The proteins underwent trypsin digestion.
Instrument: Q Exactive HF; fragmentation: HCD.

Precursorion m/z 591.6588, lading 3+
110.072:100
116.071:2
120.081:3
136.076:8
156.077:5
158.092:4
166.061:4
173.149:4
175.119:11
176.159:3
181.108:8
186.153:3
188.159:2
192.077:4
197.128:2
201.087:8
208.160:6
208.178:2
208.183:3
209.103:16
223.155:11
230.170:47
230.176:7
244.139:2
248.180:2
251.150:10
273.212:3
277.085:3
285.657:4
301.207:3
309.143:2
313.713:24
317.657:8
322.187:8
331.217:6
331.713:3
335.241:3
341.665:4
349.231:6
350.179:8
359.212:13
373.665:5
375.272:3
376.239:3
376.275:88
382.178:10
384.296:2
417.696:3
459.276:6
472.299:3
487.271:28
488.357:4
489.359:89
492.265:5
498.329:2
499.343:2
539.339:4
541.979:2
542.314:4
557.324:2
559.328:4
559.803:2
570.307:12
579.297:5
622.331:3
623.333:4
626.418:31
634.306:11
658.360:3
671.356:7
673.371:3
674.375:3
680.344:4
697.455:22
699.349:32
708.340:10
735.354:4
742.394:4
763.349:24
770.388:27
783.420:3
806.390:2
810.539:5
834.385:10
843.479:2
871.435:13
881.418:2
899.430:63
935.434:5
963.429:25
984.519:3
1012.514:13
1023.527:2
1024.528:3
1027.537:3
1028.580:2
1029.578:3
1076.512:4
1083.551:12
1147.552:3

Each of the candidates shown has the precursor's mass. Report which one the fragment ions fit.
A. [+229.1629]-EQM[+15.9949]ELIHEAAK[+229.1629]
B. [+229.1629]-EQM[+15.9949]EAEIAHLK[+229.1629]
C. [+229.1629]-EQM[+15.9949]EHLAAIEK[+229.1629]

Option: B; peptide: [+229.1629]-EQM[+15.9949]EAEIAHLK[+229.1629]. Ion matches (b and y): 6 for A, 16 for B and 6 for C.

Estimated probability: 0.99
What each peak is: {"Imm-H": 110.072, "int(AH-28)": 181.108, "int(EA)": 201.087, "int(AH)": 209.103, "int(HL-28)": 223.155, "cleaved tag": 230.170, "int(HL)": 251.150, "int(M[+15.9949]E)": 277.085, "y3^2": 313.713, "int(IAH)": 322.187, "a1": 331.217, "y4^2": 349.231, "b1": 359.212, "y1": 376.275, "a2": 459.276, "b2": 487.271, "y2": 489.359, "b3-64": 570.307, "y3": 626.418, "b3": 634.306, "y4": 697.455, "b10^2": 699.349, "a4": 735.354, "b4": 763.349, "b5-64": 770.388, "a5": 806.390, "y5": 810.539, "b5": 834.385, "b6-64": 899.430, "a6": 935.434, "b6": 963.429, "b7-64": 1012.514, "b7": 1076.512, "b8-64": 1083.551, "b8": 1147.552}
Probable second peptide in the scan: [+229.1629]-TLDNLGYR, 2+, precursor 590.83. Ions: y1 175.119, b3 559.328, y5 622.331, b4 673.371, b6 843.479